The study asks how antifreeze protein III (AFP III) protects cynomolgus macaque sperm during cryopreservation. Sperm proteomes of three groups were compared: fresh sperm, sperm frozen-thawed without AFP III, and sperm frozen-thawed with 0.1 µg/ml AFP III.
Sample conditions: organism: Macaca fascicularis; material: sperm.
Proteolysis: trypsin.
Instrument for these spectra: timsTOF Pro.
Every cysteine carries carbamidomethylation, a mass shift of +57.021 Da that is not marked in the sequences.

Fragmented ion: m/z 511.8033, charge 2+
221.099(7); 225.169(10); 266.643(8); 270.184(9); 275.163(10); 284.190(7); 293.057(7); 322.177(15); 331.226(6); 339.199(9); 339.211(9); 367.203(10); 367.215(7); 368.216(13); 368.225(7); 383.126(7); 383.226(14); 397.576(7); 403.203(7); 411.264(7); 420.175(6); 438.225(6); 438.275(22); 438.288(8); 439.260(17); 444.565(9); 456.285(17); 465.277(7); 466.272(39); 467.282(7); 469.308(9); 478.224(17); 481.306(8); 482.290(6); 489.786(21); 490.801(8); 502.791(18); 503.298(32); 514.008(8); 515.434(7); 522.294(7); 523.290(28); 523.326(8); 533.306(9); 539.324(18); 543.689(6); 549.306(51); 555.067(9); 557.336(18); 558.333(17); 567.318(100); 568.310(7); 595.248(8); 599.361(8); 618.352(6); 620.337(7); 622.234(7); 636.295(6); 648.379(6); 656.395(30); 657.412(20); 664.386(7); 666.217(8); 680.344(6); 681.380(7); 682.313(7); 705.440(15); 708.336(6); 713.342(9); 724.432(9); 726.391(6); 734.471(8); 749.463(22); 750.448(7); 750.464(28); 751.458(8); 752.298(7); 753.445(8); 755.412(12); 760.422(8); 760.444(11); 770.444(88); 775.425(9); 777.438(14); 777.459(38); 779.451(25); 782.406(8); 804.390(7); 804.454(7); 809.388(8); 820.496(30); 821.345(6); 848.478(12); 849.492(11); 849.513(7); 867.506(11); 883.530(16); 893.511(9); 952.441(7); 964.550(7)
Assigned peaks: none made
Best candidate: no confident match